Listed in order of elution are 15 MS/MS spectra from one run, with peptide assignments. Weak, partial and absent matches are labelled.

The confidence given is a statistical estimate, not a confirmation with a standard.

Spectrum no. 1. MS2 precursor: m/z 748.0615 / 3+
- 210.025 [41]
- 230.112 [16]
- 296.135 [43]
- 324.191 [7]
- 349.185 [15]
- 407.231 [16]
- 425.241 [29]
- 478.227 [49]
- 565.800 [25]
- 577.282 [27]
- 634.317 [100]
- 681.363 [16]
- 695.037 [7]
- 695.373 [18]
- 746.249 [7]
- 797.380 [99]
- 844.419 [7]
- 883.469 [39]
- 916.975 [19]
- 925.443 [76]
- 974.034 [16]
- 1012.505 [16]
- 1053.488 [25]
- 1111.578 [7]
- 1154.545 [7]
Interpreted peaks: b3 at 296.135 | b11²⁺ at 565.800 | y19³⁺ at 695.037 | y19³⁺ 13C at 695.373 | y8 at 883.469 | y17²⁺ at 916.975 | y9 at 1012.505 | y10 at 1111.578
Call: GTHLETVVGVHVEPFGGYSKK via the M+1 peak
Match probability: 0.55
Next best: GTHLDTVIGVHVEPFGGYSKK via the M+1 peak (confidence 0.35)
More than one sequence is compatible with the scan.

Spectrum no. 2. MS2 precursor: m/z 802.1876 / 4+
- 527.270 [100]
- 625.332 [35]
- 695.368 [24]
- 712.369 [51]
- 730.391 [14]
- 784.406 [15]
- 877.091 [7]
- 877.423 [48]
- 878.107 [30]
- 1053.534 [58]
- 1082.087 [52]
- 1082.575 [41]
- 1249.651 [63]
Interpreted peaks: y10²⁺ at 527.270 | y12²⁺ at 625.332 | y10 at 1053.534 | y20²⁺ at 1082.087 | y12 at 1249.651
Call: VLSQTNVAQVPVYRDALVPVPEHAANLSSK via the M+3 peak
Match probability: 0.55
Next best: none

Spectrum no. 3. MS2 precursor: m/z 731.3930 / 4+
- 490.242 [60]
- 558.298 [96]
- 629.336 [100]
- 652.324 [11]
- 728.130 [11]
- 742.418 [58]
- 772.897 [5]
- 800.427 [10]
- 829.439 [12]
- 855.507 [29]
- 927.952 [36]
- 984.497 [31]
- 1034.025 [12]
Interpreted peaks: y5 at 558.298 | y6 at 629.336 | y7 at 742.418 | y16-NH3²⁺ at 829.439 | y8 at 855.507 | b18²⁺ at 927.952 | b19²⁺ at 984.497 | b20²⁺ at 1034.025
Call: ANPDLDKGSHIVVSSYNGIVLLAGQTPR via the M+1 peak
Match probability: 0.60
Next best: none

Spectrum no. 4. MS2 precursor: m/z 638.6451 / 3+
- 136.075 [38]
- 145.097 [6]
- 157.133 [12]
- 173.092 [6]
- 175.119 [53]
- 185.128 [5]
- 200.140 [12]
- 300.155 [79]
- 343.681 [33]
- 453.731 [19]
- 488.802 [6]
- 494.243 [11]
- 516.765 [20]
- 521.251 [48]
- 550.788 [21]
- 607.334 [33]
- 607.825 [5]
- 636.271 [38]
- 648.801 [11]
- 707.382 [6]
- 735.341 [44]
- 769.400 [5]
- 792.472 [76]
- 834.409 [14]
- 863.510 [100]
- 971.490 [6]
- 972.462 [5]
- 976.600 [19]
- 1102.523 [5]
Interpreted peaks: y1 at 175.119 | y5 at 521.251 | y6 at 636.271 | y7 at 735.341 | y8 at 834.409
Call: QAAFVTGQEFVVDGGMTR via the M+1 peak
Match probability: 0.90
Next best: none
Molecular formula: C83H129N23O27S
Calculated monoisotopic mass: 1911.9149 Da

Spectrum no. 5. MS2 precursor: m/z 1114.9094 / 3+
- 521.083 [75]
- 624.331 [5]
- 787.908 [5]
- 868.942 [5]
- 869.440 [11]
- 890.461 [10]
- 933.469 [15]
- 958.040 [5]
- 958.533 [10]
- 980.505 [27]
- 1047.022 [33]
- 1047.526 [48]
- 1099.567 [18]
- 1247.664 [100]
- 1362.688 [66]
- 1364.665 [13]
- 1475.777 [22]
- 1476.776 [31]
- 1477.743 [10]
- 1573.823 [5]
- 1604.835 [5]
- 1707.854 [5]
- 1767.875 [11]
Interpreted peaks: y12²⁺ at 624.331 | b15²⁺ at 868.942 | b15²⁺ 13C at 869.440 | b8 at 890.461 | b16²⁺ at 933.469 | y9 at 980.505 | b18²⁺ at 1047.526 | y12 at 1247.664 | y13 at 1362.688 | y14 at 1475.777 | y14 13C at 1476.776 | b14 at 1573.823 | y16 at 1767.875
Call: LFKEGSEVKEGQQLYQ(deam)IDPAVYEATLANAK via the M+2 peak
Match probability: 0.20
Next best: LFKEGSEVKEGQ(deam)QLYQIDPAVYEATLANAK via the M+2 peak (confidence 0.15); LFKEGSEVKEGQQ(deam)LYQIDPAVYEATLANAK via the M+2 peak (confidence 0.10); LFKEGSEVKEGQQLYQIDPAVYEATLANAK via the M+3 peak (confidence 0.10)
The extra dalton could be deamidation or an isotope peak.

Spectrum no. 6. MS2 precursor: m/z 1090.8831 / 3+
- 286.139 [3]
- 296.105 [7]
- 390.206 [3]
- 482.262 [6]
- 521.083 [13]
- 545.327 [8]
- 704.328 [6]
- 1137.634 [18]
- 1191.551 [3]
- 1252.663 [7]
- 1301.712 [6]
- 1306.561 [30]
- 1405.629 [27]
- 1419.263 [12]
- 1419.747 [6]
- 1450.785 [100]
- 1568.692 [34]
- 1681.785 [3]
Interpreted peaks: int LGD at 286.139 | y4 at 390.206 | y7 at 704.328 | y12 at 1306.561 | y13 at 1405.629 | y14 at 1568.692 | y15 at 1681.785
Call: SLRAALDM(ox)SKLGDITLYVDC(cam)DVIQADGGTR via the M+1 peak
Match probability: 0.60
Next best: none

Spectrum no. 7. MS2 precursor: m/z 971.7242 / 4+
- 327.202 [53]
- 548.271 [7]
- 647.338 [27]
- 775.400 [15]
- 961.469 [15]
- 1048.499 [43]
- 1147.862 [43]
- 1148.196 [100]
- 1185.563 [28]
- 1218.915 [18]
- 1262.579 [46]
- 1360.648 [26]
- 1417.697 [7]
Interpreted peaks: b3 at 327.202 | y5 at 548.271 | y6 at 647.338 | y7 at 775.400 | y8 at 961.469 | y9 at 1048.499 | y31³⁺ at 1147.862 | y31³⁺ 13C at 1148.196 | y32³⁺ at 1185.563 | b23²⁺ at 1262.579 | b13 at 1360.648
Call: LNVLGEGGDSFRDDVESERYDVAPVISWQVNDATK via the M+3 peak
Match probability: 0.90
Next best: none
Molecular formula: C168H258N46O60
Calculated monoisotopic mass: 3879.8551 Da

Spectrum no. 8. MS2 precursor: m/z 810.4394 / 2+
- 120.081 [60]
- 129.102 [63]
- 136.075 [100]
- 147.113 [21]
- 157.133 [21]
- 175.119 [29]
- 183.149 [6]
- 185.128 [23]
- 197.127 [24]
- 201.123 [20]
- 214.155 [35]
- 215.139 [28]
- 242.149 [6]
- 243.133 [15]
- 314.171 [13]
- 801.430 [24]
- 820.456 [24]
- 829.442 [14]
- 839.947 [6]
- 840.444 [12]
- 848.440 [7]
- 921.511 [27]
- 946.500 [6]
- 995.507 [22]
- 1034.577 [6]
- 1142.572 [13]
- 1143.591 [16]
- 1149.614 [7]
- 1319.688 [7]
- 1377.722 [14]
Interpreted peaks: Imm-F at 120.081 | y1-H2O at 129.102 | y1 at 147.113 | a2 at 214.155 | b2 at 242.149 | precursor-NH3²⁺ at 801.430 | y8 at 820.456 | y9 at 921.511 | y10 at 1034.577 | y11 at 1149.614 | y13 at 1377.722
Call: QLDLDLTGAVEFAVK via the M+1 peak
Match probability: 0.90
Next best: none
Molecular formula: C73H119N17O24
Calculated monoisotopic mass: 1617.8614 Da

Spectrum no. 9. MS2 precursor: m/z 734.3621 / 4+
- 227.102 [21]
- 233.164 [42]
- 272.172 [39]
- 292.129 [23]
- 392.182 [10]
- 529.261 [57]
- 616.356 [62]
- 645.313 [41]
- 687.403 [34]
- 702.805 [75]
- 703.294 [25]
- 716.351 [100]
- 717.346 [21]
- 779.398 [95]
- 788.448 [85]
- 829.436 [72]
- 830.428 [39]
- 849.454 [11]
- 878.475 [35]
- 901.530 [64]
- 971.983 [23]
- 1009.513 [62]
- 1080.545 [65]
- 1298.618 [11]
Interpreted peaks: y6 at 779.398 | y23³⁺ at 830.428 | y7 at 878.475 | y8 at 1009.513 | y9 at 1080.545 | b13 at 1298.618
Call: EQADSGKPTAIAEPESQIAMVYQELAR via the M+2 peak
Match probability: 0.45
Next best: EQADSGKPTAIAEPESQ(deam)IAMVYQELAR via the M+1 peak (confidence 0.15)
The extra dalton could be deamidation or an isotope peak.

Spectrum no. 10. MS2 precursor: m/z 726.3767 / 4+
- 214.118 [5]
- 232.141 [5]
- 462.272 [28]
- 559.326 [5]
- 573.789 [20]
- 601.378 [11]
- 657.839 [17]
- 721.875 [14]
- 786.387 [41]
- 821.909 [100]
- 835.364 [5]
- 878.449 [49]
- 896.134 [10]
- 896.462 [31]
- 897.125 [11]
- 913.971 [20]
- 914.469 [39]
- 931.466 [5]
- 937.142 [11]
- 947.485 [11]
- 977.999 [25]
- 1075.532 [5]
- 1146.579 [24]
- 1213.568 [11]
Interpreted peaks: b4 at 462.272 | b5 at 559.326 | b11²⁺ at 573.789 | y12²⁺ at 657.839 | y13²⁺ at 721.875 | y14²⁺ at 786.387 | y15²⁺ at 821.909 | y16²⁺ at 878.449 | y17²⁺ at 913.971 | y17²⁺ 13C at 914.469 | b9 at 947.485 | y18²⁺ at 977.999 | b10 at 1075.532 | b11 at 1146.579
Call: KGYLPTDTAQALAEQAERAEQALEAAR via the M+1 peak
Match probability: 0.90
Next best: none
Molecular formula: C123H201N37O44
Calculated monoisotopic mass: 2900.4628 Da

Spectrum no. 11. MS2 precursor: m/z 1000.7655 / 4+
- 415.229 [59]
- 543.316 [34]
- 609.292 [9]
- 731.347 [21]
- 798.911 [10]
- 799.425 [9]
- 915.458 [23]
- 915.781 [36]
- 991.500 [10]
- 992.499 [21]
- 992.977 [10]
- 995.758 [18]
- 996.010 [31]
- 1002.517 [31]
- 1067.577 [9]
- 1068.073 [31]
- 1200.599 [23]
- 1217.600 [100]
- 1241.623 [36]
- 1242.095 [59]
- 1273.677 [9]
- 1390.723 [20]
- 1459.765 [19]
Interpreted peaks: y4 at 415.229 | y7 at 731.347 | y9 at 991.500 | y9 13C at 992.499 | precursor-H2O⁴⁺ at 995.758 | precursor-NH3⁴⁺ at 996.010 | y11 at 1217.600
Call: LM(ox)LSLLDRPYEWHPVDILKGGTETPEFLAMNPNGK via the M+2 peak
Match probability: 0.60
Next best: none

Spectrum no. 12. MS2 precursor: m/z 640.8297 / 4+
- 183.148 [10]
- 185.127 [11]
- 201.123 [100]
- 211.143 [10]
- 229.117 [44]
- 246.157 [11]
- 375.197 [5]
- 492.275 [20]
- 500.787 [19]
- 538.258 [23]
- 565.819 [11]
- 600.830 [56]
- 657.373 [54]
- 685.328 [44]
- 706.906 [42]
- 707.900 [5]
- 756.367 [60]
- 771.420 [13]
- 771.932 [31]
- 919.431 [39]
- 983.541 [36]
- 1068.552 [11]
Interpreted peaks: b2 at 185.127 | y8-NH3²⁺ at 492.275 | y8²⁺ at 500.787 | y10²⁺ at 600.830 | y11²⁺ at 657.373 | y12²⁺ at 706.906 | y13²⁺ at 771.420 | y8-NH3 at 983.541
Call: IAADLDAC(cam)WEVLAEPIQTVMRR via the M+3 peak
Match probability: 0.90
Next best: none
Molecular formula: C111H181N31O34S2
Calculated monoisotopic mass: 2556.2829 Da

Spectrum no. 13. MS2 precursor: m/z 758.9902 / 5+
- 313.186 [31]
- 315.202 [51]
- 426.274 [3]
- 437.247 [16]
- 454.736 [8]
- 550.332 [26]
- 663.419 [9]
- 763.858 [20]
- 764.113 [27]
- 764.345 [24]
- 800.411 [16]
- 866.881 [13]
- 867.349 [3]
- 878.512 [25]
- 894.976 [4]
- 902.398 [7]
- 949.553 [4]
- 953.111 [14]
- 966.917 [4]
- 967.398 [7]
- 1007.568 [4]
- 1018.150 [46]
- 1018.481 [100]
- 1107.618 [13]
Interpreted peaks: b3 at 313.186 | b4 at 426.274 | y17²⁺ at 866.881 | y18²⁺ at 902.398 | y19²⁺ at 966.917 | y29³⁺ at 1018.150 | y29³⁺ 13C at 1018.481
Call: IAQLVLVPVVQAHFEIVEAFDESQRGAGGFGHSGSH via the M+2 peak
Match probability: 0.60
Next best: none

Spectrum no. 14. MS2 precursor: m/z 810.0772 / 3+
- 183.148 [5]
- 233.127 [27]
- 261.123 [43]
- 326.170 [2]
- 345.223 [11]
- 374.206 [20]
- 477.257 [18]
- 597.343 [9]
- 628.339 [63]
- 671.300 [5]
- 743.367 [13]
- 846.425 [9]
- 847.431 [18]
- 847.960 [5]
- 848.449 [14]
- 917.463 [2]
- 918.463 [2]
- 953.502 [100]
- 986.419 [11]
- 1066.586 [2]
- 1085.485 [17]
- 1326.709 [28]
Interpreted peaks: int PY-CO at 233.127 | int PY at 261.123 | int EVP at 326.170 | y3 at 345.223 | int PYL at 374.206 | y9²⁺ at 477.257 | y6 at 628.339 | y7 at 743.367 | y9 at 953.502 | y10 at 1066.586 | y12 at 1326.709
Call: QQEGELWEVPYLPIDPADIGR via the M+3 peak
Match probability: 0.90
Next best: none
Molecular formula: C110H165N27O35
Calculated monoisotopic mass: 2424.1961 Da

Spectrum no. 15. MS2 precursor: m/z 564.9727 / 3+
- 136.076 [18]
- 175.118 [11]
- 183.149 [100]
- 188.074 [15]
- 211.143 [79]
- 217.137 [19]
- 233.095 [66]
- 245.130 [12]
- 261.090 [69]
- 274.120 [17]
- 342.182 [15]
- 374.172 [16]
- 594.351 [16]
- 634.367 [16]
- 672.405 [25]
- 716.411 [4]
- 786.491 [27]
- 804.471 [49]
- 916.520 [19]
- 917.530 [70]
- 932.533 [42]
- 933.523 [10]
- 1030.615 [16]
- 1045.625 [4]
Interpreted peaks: y1 at 175.118 | a2 at 233.095 | b2 at 261.090 | int MAA at 274.120 | b3 at 374.172 | y11²⁺ at 594.351 | y5 at 634.367 | y13²⁺ at 716.411 | y7 at 804.471 | y8 at 932.533 | y9 at 1045.625
Call: MELMAAIQGLMSLKR via the M+1 peak
Match probability: 0.85
Next best: MELMAAIQGLM(ox)ALKR via the M+1 peak (confidence 0.15)
More than one sequence is compatible with the scan.
Molecular formula: C72H130N20O20S3
Calculated monoisotopic mass: 1690.8932 Da

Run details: The origin of the sample is Pseudomonas putida KT2440. Conditions of this sample: strain: PaW85 (KT2440 isogenic); material: whole cells; genotype: wild type; medium: M9 glucose + casamino acids; time: mid-log phase. Protease for the digest: trypsin. Tandem mass spectra were obtained on LTQ Orbitrap XL.